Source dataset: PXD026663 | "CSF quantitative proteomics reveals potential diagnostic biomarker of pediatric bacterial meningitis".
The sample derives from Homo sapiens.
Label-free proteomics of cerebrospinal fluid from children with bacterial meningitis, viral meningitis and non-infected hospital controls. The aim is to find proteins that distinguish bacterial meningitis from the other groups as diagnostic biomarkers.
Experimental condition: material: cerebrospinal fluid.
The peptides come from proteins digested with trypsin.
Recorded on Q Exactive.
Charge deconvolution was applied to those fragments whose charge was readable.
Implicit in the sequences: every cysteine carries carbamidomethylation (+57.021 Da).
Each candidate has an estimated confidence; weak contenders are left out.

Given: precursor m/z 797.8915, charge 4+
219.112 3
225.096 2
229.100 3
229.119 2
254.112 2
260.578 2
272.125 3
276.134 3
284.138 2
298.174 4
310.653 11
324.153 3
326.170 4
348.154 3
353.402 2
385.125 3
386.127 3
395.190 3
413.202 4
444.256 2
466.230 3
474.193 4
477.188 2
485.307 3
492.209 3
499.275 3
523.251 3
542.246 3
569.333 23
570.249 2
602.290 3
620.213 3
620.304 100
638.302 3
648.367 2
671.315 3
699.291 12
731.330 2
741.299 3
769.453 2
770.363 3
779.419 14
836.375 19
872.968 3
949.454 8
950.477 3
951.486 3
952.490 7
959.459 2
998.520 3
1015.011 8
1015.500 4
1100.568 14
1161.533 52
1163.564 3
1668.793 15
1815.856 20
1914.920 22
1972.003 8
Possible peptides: {"KKEVYMPSSIFQDDFVIPDISEPGTW[Dioxidation]K": 0.40}
Ion assignments:
466.23,y3
523.25,y4
620.30,y5
310.65,y5^2
836.38,y7
949.45,y8
1161.53,y10
485.31,b4
648.37,b5
779.42,b6
1668.79,b14
1815.86,b15
1914.92,b16
348.15,y2-NH3
602.29,y5-H2O
731.33,y6-H2O
229.10,int(MP)
229.12,int(EV)
254.11,int(PSS-H2O)
272.13,int(PSS)
276.13,int(FQ)
326.17,int(IPD)
413.20,int(PDIS)
474.19,int(PGTW[Dioxidation])
542.25,int(PDISE)